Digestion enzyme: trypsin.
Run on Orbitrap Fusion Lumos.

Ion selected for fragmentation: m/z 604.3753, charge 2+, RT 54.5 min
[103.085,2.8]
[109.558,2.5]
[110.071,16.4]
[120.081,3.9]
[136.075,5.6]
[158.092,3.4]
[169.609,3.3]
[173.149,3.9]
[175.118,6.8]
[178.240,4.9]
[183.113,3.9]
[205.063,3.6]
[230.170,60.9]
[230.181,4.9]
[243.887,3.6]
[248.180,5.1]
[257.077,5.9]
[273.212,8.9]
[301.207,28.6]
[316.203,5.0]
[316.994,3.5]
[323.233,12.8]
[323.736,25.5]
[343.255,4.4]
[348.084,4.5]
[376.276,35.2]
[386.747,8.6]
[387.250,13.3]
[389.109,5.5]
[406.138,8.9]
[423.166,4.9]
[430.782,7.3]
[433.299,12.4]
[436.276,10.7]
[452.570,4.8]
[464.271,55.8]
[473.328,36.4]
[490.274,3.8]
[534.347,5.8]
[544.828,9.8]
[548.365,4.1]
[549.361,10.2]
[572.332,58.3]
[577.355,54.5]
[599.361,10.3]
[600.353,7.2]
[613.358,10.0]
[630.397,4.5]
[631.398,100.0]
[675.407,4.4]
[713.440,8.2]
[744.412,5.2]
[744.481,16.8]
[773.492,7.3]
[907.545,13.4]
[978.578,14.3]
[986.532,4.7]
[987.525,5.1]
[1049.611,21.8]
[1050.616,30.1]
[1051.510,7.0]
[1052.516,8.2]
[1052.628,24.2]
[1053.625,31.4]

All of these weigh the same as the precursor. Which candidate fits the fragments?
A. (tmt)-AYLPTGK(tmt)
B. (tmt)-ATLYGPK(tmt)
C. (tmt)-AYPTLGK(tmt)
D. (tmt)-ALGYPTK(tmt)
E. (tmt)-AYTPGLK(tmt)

Answer A: (tmt)-AYLPTGK(tmt). Looking at matched b and y ions, we get 10 for A, 4 for B, 6 for C, 3 for D and 5 for E.

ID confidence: confident, 99%
Annotated peaks:
imm. Y 136.075
tag ion 230.170
a(1) 273.212
b(1) 301.207
y(4)(2+) 316.203
y(1) 376.276
y(2) 433.299
a(2) 436.276
b(2) 464.271
y(3) 534.347
a(3) 549.361
b(3) 577.355
y(4) 631.398
y(5) 744.481
y(6) 907.545